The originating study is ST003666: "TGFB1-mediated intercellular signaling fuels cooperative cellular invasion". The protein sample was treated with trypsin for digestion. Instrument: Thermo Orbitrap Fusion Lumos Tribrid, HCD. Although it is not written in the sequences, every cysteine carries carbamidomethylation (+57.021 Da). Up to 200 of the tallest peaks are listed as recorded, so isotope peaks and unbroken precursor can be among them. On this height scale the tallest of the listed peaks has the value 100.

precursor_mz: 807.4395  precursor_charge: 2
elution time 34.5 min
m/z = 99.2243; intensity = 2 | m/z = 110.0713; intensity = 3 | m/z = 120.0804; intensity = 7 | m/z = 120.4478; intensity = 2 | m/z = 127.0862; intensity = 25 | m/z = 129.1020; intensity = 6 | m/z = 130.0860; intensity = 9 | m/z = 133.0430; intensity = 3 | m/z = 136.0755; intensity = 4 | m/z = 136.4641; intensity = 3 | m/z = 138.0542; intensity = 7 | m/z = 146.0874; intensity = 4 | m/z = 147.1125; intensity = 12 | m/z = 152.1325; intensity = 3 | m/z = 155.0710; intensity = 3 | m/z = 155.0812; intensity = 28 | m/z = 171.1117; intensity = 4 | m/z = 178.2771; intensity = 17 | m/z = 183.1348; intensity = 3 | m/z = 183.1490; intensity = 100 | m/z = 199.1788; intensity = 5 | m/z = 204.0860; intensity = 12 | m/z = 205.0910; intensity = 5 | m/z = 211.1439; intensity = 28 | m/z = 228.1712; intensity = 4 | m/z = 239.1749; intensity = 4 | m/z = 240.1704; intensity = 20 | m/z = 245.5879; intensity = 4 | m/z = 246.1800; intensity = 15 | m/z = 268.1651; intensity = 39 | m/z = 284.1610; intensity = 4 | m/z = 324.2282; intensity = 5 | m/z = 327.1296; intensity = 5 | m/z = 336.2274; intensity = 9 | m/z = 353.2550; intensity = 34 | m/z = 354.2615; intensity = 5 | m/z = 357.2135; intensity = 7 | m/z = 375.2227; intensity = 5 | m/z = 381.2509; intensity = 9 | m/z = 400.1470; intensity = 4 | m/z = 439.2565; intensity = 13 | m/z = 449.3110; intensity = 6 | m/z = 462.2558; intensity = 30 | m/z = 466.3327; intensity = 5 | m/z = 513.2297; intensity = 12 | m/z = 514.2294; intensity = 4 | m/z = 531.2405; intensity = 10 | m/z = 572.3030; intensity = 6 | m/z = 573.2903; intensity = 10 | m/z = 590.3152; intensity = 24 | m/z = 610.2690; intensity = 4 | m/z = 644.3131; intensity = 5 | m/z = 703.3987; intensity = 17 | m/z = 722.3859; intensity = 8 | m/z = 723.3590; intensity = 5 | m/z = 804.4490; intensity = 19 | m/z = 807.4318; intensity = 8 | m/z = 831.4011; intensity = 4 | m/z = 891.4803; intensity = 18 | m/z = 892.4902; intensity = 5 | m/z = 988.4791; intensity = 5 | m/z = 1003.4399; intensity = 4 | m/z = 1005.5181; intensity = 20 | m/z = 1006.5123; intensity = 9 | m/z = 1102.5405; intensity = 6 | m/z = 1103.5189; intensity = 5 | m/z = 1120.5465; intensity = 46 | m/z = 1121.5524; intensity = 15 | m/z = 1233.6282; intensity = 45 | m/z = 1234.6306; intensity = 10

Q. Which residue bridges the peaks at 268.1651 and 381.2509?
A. A residue mass of 113.0841, that of leucine or isoleucine (L/I), matches the observed gap of 113.0858.

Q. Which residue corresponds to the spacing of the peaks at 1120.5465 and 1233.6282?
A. The residue matching the gap of 113.0817 is leucine or isoleucine (L/I), residue mass 113.0841.

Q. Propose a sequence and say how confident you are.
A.
#1 IGPILDNSTLQSEVK | high, 99%

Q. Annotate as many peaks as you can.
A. 127.0862 (internal GP-CO) | 129.1020 (y1-H2O+) | 130.0860 (y1-NH3+) | 147.1125 (y1+) | 155.0812 (internal GP) | 171.1117 (b2+) | 183.1490 (internal PI-CO) | 211.1439 (internal PI) | 228.1712 (y2-H2O+) | 240.1704 (a3+) | 246.1800 (y2+) | 268.1651 (b3+) | 324.2282 (internal PIL) | 353.2550 (a4+) | 354.2615 (a4+ 13C) | 357.2135 (y3-H2O+) | 375.2227 (y3+) | 381.2509 (b4+) | 439.2565 (internal PILD) | 462.2558 (y4+) | 572.3030 (y5-H2O+) | 573.2903 (y5-NH3+) | 590.3152 (y5+) | 703.3987 (y6+) | 722.3859 (y13++) | 804.4490 (y7+) | 891.4803 (y8+) | 892.4902 (y8+ 13C) | 1005.5181 (y9+) | 1102.5405 (y10-H2O+) | 1103.5189 (y10-NH3+) | 1120.5465 (y10+) | 1121.5524 (y10+ 13C) | 1233.6282 (y11+) | 1234.6306 (y11+ 13C)

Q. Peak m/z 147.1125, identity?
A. m/z 147.1125 corresponds to y1+, i.e. the last residue (K), charge 1+.

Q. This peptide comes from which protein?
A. Serine/threonine-protein phosphatase 2A 65 kDa regulatory subunit A alpha isoform (PPP2R1A, P30153), residues 547 to 561.

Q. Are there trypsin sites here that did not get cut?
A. None present.

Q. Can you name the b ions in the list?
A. b2, b3 and b4.